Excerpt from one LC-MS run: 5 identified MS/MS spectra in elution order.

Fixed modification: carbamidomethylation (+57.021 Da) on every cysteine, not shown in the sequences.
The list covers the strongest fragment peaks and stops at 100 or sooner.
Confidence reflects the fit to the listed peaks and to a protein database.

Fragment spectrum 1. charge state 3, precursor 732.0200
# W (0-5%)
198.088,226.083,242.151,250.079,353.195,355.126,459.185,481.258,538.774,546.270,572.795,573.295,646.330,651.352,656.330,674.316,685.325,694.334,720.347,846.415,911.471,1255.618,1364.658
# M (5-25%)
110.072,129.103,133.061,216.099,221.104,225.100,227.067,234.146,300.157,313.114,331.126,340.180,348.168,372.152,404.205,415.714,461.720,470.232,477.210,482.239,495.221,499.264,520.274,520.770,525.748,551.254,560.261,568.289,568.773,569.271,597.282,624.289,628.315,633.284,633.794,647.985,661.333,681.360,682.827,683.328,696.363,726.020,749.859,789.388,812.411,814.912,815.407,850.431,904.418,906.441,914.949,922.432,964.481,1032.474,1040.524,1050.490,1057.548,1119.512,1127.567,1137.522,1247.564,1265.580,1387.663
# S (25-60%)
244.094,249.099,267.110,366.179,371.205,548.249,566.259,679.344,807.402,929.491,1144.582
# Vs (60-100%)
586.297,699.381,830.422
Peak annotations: immonium H at 110.072, y1-18 at 129.103, int(QS-18) at 198.088, int(QS) at 216.099, int(HS) at 225.100, y2 at 234.146, int(LQ) at 242.151, int(QD) at 244.094, b2-18 at 249.099, b2 at 267.110, int(VEA) at 300.157, int(DQS-18) at 313.114, int(DQS) at 331.126, b3-18 at 348.168, y3-18 at 353.195, b3 at 366.179, y3 at 371.205, int(QDQ) at 372.152, b7^2 at 404.205, y7^2 at 415.714, int(QDQS) at 459.185, b8^2 at 461.720, b4-18 at 477.210, y4-18 at 481.258, y4-17 at 482.239, b4 at 495.221, y4 at 499.264, y9-18^2 at 520.274, y9-17^2 at 520.770, b9^2 at 525.748, b5-18 at 548.249, b10-18^2 at 560.261, b5 at 566.259, y5-18 at 568.289, y10^2 at 572.795, y10^2+i at 573.295, y5 at 586.297, b11-18^2 at 624.289, y11-17^2 at 628.315, a6 at 651.352, b6-18 at 661.333, b12-17^2 at 674.316, b6 at 679.344, b12^2 at 682.827, b12^2+i at 683.328, y12^2 at 694.334, y6 at 699.381, parent-18^3 at 726.020, y13-17^2 at 749.859, b7-18 at 789.388, b7 at 807.402, y7-18 at 812.411, y14^2 at 814.912, y14^2+i at 815.407, y7 at 830.422, y15^2 at 850.431, b8-18 at 904.418, y16-17^2 at 906.441, y16^2 at 914.949, b8 at 922.432, y8 at 929.491, y17^2 at 964.481, b9-18 at 1032.474, y9-17 at 1040.524, b9 at 1050.490, y9 at 1057.548, b10-18 at 1119.512, b10 at 1137.522, y10 at 1144.582, b11-18 at 1247.564, y11-17 at 1255.618, b11 at 1265.580, b12 at 1364.658, y12 at 1387.663
Top candidate: EHVEALQDQSQVMLSQHSK, 0.90

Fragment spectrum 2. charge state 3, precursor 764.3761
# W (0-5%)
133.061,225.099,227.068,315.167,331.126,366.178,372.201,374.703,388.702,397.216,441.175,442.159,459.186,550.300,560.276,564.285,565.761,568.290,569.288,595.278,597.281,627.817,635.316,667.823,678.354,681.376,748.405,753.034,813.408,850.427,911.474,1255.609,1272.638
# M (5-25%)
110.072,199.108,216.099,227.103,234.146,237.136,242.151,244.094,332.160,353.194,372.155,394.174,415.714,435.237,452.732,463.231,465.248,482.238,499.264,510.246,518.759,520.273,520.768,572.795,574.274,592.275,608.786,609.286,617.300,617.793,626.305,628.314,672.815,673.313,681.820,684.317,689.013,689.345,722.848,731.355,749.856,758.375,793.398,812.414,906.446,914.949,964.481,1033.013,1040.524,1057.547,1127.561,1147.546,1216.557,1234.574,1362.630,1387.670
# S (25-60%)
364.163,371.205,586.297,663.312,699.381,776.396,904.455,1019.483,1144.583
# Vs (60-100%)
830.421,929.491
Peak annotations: immonium H at 110.072, a2 at 199.108, int(QS) at 216.099, int(HS) at 225.099, b2 at 227.103, y2 at 234.146, int(HV) at 237.136, int(LQ) at 242.151, int(QD) at 244.094, int(SQV) at 315.167, int(DQS) at 331.126, b6^2 at 332.160, y3-18 at 353.194, b3 at 364.163, int(EHV) at 366.178, y3 at 371.205, int(QDQ) at 372.155, b7^2 at 388.702, y7^2 at 415.714, a4 at 435.237, b8^2 at 452.732, int(QDQS) at 459.186, b4 at 463.231, y8^2 at 465.248, y4-17 at 482.238, y4 at 499.264, b9^2 at 510.246, y9-18^2 at 520.273, y9-17^2 at 520.768, y10-17^2 at 564.285, b10-17^2 at 565.761, y5-18 at 568.290, y10^2 at 572.795, b10^2 at 574.274, y5 at 586.297, b5 at 592.275, b11-18^2 at 608.786, b11-18^2+i at 609.286, b11^2 at 617.793, y11-18^2 at 627.817, y11-17^2 at 628.314, a6 at 635.316, b6 at 663.312, b12-18^2 at 672.815, b12-17^2 at 673.313, y6-18 at 681.376, b12^2 at 681.820, y18^3 at 689.013, y18^3+i at 689.345, y6 at 699.381, b13-17^2 at 722.848, b13^2 at 731.355, a7 at 748.405, y13-17^2 at 749.856, y13^2 at 758.375, b7 at 776.396, y7-18 at 812.414, y7 at 830.421, y15^2 at 850.427, b8 at 904.455, y8-18 at 911.474, y16^2 at 914.949, y8 at 929.491, y17^2 at 964.481, b9 at 1019.483, y18^2 at 1033.013, y9-17 at 1040.524, y9 at 1057.547, y10-17 at 1127.561, y10 at 1144.583, b10 at 1147.546, b11-18 at 1216.557, b11 at 1234.574, y11-17 at 1255.609, y11 at 1272.638, b12 at 1362.630, y12 at 1387.670
Top candidate: PEHVEALQDQSQVMLSQHSK, 0.99

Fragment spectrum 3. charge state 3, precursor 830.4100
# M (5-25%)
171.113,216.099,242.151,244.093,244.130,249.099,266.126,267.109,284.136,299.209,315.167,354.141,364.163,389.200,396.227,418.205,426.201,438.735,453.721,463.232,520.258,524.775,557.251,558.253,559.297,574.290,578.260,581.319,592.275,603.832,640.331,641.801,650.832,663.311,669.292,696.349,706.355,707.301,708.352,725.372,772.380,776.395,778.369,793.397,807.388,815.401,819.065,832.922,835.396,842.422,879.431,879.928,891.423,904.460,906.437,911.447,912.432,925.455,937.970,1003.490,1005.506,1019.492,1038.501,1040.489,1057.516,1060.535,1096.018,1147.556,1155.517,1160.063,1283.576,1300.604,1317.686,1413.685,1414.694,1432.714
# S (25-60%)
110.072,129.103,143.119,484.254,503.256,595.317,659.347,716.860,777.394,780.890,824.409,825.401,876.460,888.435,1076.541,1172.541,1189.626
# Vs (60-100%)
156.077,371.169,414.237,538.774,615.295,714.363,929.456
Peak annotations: immonium H at 110.072, a2 at 143.119, y1 at 156.077, b2 at 171.113, int(QS) at 216.099, int(LQ) at 242.151, int(QD) at 244.093, int(KD) at 244.130, y2-18 at 266.126, y2-17 at 267.109, y2 at 284.136, b3 at 299.209, int(SQV) at 315.167, y3-17 at 354.141, int(PEH) at 364.163, y3 at 371.169, b7^2 at 389.200, b4-18 at 396.227, b4 at 414.237, b8^2 at 438.735, int(PEHV) at 463.232, y4 at 484.254, b9^2 at 503.256, y9-18^2 at 520.258, b10^2 at 538.774, y10-17^2 at 578.260, int(PEHVE) at 592.275, b11^2 at 595.317, y5 at 615.295, b6 at 640.331, y11-18^2 at 641.801, b12-17^2 at 650.832, b12^2 at 659.347, int(PEHVEA) at 663.311, y6-18 at 696.349, b13-17^2 at 708.352, y6 at 714.363, b13^2 at 716.860, b14-17^2 at 772.380, b7 at 777.394, b14^2 at 780.890, y14^2 at 807.388, b15-18^2 at 815.401, b15^2 at 824.409, y7-17 at 825.401, y7 at 842.422, b8 at 876.460, b16-18^2 at 879.431, b16-17^2 at 879.928, b16^2 at 888.435, y8-18 at 911.447, y8-17 at 912.432, y16^2 at 925.455, y8 at 929.456, b17^2 at 937.970, b18^2 at 1003.490, b9 at 1005.506, y18^2 at 1038.501, y9-17 at 1040.489, y9 at 1057.516, b10 at 1076.541, y19^2 at 1096.018, y10-17 at 1155.517, y20^2 at 1160.063, y10 at 1172.541, b11 at 1189.626, y11-17 at 1283.576, y11 at 1300.604, b12 at 1317.686, y12 at 1413.685, b13-18 at 1414.694, b13 at 1432.714
Top candidate: GLKDPEHVEALQDQSQVMLSQH, 0.99

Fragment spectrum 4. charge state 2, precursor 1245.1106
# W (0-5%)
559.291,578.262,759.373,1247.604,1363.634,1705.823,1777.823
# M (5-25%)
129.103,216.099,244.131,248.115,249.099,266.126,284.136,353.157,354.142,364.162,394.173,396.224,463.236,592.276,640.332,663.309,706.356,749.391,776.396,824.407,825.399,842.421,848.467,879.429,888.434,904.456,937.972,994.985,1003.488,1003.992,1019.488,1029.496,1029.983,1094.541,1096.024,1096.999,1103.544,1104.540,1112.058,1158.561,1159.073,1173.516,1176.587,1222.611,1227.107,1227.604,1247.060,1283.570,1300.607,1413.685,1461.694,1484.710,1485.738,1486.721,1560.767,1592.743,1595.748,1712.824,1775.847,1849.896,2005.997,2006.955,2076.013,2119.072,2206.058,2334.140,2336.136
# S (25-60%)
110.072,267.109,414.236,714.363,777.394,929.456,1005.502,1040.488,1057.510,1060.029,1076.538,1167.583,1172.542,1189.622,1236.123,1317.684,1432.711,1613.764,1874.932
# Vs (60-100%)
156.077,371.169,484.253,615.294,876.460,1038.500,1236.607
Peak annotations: immonium H at 110.072, y1 at 156.077, int(QS) at 216.099, int(KD) at 244.131, y2-18 at 266.126, y2-17 at 267.109, y2 at 284.136, y3-18 at 353.157, y3-17 at 354.142, int(PEH) at 364.162, y3 at 371.169, b4-18 at 396.224, b4 at 414.236, y4 at 484.253, int(PEHVE) at 592.276, y5 at 615.294, b6 at 640.332, int(PEHVEA) at 663.309, y6 at 714.363, a7 at 749.391, b7-18 at 759.373, b7 at 777.394, b15^2 at 824.407, y7-17 at 825.399, y7 at 842.421, a8 at 848.467, b8 at 876.460, b16-18^2 at 879.429, b16^2 at 888.434, y8 at 929.456, b17^2 at 937.972, b18-17^2 at 994.985, b18^2 at 1003.488, b18^2+i at 1003.992, b9 at 1005.502, y18-18^2 at 1029.496, y18-17^2 at 1029.983, y18^2 at 1038.500, y9-17 at 1040.488, y9 at 1057.510, b19^2 at 1060.029, b10 at 1076.538, b20-18^2 at 1094.541, y19^2 at 1096.024, b20^2 at 1103.544, b21-18^2 at 1158.561, b21-17^2 at 1159.073, b21^2 at 1167.583, y10 at 1172.542, b11 at 1189.622, parent-18^2 at 1236.123, parent-17^2 at 1236.607, y11-17 at 1283.570, y11 at 1300.607, b12 at 1317.684, y12 at 1413.685, b13 at 1432.711, y13 at 1484.710, b14 at 1560.767, y14-18 at 1595.748, y14 at 1613.764, y15 at 1712.824, b16 at 1775.847, y16 at 1849.896, b17 at 1874.932, b18 at 2005.997, y18 at 2076.013, b19 at 2119.072, b21 at 2334.140
Top candidate: GLKDPEHVEALQDQSQVMLSQH, 0.99

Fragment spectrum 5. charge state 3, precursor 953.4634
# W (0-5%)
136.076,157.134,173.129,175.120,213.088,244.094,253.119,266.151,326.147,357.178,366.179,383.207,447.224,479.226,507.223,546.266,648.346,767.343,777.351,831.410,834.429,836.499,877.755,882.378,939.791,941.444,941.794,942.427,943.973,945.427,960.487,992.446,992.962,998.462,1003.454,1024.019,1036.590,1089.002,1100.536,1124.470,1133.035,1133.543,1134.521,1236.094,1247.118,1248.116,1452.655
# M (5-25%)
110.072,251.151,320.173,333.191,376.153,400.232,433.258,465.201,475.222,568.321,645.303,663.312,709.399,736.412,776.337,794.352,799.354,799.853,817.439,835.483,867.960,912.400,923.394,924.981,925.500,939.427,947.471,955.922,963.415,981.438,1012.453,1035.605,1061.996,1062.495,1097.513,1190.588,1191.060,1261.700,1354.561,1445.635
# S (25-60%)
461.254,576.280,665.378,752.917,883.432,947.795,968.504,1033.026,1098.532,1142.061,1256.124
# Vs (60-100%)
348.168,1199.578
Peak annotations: immonium H at 110.072, y1 at 175.120, int(HL) at 251.151, int(APP) at 266.151, a3 at 320.173, y7^2 at 333.191, b3 at 348.168, int(HLD) at 366.179, y4-17 at 383.207, y4 at 400.232, a4 at 433.258, b4 at 461.254, y6 at 568.321, b5 at 576.280, b6-18 at 645.303, y7-17 at 648.346, b6 at 663.312, y7 at 665.378, y14^2 at 709.399, y8 at 736.412, y15^2 at 752.917, b7-18 at 776.337, b7 at 794.352, b14^2 at 799.354, b14^2+i at 799.853, y16^2 at 817.439, y9 at 835.483, y17^2 at 867.960, y25^3 at 883.432, b16^2 at 912.400, b8 at 923.394, y18^2 at 924.981, parent-18^3 at 947.471, parent-17^3 at 947.795, b17^2 at 955.922, y19^2 at 968.504, b18-18^2 at 1003.454, b18^2 at 1012.453, y20-18^2 at 1024.019, y20^2 at 1033.026, y11 at 1035.605, b19^2 at 1061.996, b19^2+i at 1062.495, b20-17^2 at 1089.002, b20^2 at 1097.513, y21^2 at 1098.532, b10 at 1124.470, y22-17^2 at 1133.543, y22^2 at 1142.061, y23-17^2 at 1191.060, y23^2 at 1199.578, y24-18^2 at 1247.118, y24^2 at 1256.124, y13 at 1261.700, b12 at 1354.561
Top candidate: (-17.03)-QVHLDSMESNTESRPESLVAPPAPAGR, 0.99

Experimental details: Sampled organism(s): Homo sapiens. Precursors were fragmented using HCD.